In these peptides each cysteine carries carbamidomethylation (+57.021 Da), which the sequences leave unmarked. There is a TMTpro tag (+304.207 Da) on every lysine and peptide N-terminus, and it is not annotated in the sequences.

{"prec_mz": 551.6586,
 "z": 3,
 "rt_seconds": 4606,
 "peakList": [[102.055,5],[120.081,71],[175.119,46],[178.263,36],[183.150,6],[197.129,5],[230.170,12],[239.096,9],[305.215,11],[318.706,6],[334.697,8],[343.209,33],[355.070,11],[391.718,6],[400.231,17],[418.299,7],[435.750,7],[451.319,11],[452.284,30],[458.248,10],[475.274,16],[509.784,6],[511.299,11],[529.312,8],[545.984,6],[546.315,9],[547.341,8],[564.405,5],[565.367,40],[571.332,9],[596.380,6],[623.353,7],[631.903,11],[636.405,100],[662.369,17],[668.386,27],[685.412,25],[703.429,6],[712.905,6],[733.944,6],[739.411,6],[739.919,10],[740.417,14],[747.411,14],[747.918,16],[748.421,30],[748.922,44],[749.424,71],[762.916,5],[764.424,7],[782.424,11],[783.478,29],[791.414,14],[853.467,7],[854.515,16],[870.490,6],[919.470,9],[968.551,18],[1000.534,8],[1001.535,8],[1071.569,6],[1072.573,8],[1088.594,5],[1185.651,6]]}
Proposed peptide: FLAFANPLSGRR (prob. 0.99)
Formula: C70[13C]7H122N20[15N]2O18; Mass error: +3.4 ppm; Share of listed intensity explained: 58%; From protein: Myozenin-2 (Myoz2, Q9JJW5); Residues: 219-230; Protein's organism: Mus musculus; Neutral mass: 1651.954 Da; Stretches of unproven order: P7-L8, S9-R11
Annotated peaks: 175.119 y1, 475.274 y4, 685.412 y6, 343.209 y6^2, 400.231 y7^2, 870.490 y8, 435.750 y8^2, 1088.594 y10, 452.284 b1, 565.367 b2, 636.405 b3, 783.478 b4, 854.515 b5, 968.551 b6, 458.248 y4-NH3, 571.332 y5-NH3, 668.386 y6-NH3, 334.697 y6-NH3^2, 782.424 y7-NH3, 391.718 y7-NH3^2, 853.467 y8-NH3, 1000.534 y9-NH3, 1071.569 y10-NH3, 545.984 precursor-NH3^3, 511.299 internal PLSGR, 120.081 imm(F), 305.215 intact tag, 546.315 precursor-NH3^3 iso1, 1001.535 y9-NH3 iso1, 1072.573 y10-NH3 iso1

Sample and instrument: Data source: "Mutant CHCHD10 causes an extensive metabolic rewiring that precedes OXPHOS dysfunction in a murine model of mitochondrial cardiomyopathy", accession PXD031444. This sample is of Mus musculus origin. Sample conditions: material: heart. Protease: trypsin. Spectra were recorded on Orbitrap Fusion Lumos using HCD fragmentation.